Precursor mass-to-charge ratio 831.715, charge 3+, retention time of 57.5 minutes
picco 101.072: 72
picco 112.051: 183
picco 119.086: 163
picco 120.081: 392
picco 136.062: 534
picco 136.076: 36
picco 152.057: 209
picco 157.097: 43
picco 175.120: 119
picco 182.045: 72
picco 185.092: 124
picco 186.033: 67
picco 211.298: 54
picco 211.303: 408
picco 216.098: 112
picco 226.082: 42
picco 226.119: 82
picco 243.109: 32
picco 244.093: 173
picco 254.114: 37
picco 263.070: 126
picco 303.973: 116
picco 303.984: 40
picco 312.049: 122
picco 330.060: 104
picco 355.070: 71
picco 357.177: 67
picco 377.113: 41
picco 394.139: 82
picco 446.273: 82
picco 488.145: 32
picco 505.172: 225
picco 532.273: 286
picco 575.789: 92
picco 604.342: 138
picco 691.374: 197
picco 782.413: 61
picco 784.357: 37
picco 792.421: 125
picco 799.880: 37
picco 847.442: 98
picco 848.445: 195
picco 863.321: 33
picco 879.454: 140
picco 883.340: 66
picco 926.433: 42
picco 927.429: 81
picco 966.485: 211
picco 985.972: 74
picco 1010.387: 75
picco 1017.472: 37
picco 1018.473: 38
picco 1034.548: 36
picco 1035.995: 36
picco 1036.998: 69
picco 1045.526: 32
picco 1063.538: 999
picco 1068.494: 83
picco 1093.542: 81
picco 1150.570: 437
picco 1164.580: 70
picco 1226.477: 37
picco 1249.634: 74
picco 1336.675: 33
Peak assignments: 175.120 is y1 +R | 446.273 is y4 +TVA | 604.342 is y6 +SA | 691.374 is y7 +S | 792.421 is y8 +T | 879.454 is y9 +S | 966.485 is y10 +S | 1063.538 is y11 +P | 532.273 is y11++ | 1150.570 is y12 +S | 575.789 is y12++ | 1249.634 is y13 +V | 1336.675 is y14 +S | 263.070 is b2 +DM[Oxidation] | 377.113 is b3 +N | 505.172 is b4 +Q | 863.321 is b8 | 1010.387 is b9 +F | 1045.526 is y11-H2O | 985.972 is y20-H2O++ | 488.145 is b4-NH3 | 1226.477 is b11-H2O | 157.097 is PS-CO internal | 185.092 is PS internal | 226.119 is QP internal | 243.109 is NQ internal | 101.072 is imm. Q | 120.081 is imm. F
Sequence: DM[Oxidation]NQPSSSFFSVSPSSTSSATVAR 0.99
Calculated mass: 2492.1125 Da
Share of listed intensity explained: 54%
Bond coverage: 16 of 23
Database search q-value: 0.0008
Measured neutral mass: 2492.123 Da
Order taken from the database: D1-M2, P5-S8, S19-A20, T21-A23

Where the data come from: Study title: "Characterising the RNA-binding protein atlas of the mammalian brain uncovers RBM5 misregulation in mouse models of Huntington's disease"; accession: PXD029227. Sample from Mus musculus. Sample conditions: material: brain hemisphere dissociated cells; genotype: wild type (R6/2 littermate); treatment: UV cross-linked (254 nm); extract: oligo(dT) pull-down of RNA-bound peptides; method: Q Exactive HF, C18 nanoLC, DDA. Digestion protease: trypsin. The spectra were recorded with HCD fragmentation.